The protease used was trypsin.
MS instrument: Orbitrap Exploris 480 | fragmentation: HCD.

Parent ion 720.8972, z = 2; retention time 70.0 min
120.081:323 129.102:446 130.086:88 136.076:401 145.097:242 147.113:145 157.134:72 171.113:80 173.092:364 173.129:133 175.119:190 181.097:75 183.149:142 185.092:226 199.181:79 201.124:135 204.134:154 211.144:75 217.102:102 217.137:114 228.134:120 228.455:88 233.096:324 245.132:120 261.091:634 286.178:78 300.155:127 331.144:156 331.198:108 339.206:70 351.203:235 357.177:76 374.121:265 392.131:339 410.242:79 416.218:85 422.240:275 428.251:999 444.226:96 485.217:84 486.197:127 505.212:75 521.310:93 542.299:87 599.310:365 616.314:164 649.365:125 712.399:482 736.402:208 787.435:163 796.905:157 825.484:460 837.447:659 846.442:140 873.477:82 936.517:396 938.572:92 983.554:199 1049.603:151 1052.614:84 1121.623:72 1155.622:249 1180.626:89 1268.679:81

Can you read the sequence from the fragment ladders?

Precursor m/z 720.8972 at 2+ works out to 1439.780 Da neutral mass.

y series, read from the C-terminus, starting from water plus a proton (19.018):
y1 147.113: +128.095 = K
y3 331.198: +184.085 = a gap that could be P + S
y4 428.251: +97.053 = P
y5 542.299: +114.048 = N
y6 599.310: +57.011 = G
y7 712.399: +113.089 = L/I
y8 825.484: +113.085 = L/I
y9 938.572: +113.088 = L/I
y10 1052.614: +114.042 = N
y11 1155.622: +103.008 = C
Last y -> MH+ (whole peptide): 285.17 = a gap that could be V + W

Beginning at a proton (1.007), read the b ions from the N-terminus:
b2 173.092: +172.085 = a gap that could be A + T
b3 286.178: +113.086 = L/I
b 616.314: +330.136 = an unread stretch

That gives [gap 172.085]LCNLLLGNP[gap 184.085]K; these steps do not settle the rest. Each L may be isoleucine.

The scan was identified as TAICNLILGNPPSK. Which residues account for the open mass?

- TA: calculated 172.085, observed 172.085
- PS: calculated 184.085, observed 184.085
Calculated mass 1439.781 Da; observed 1439.780 Da.

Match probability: 0.99
Explained peaks:
129.102 y1-H2O
130.086 y1-NH3
145.097 a2
147.113 y1
173.092 b2
286.178 b3
331.144 int. ICN
331.198 y3
410.242 y4-H2O
428.251 y4
444.226 int. ICNL
485.217 b5-H2O
486.197 b5-NH3
542.299 y5
599.310 y6
616.314 b6
712.399 y7
825.484 y8
938.572 y9
1052.614 y10
1155.622 y11
Likely also present: EMMLVTSGAVAFGK, 2+, precursor 720.86. Ions: y2 204.134, b2 261.091, y3 351.203, b3 392.131, y4 422.240, b4 505.212, y5 521.310, y7 649.365, y8 736.402, y9 837.447, y10 936.517, y11 1049.603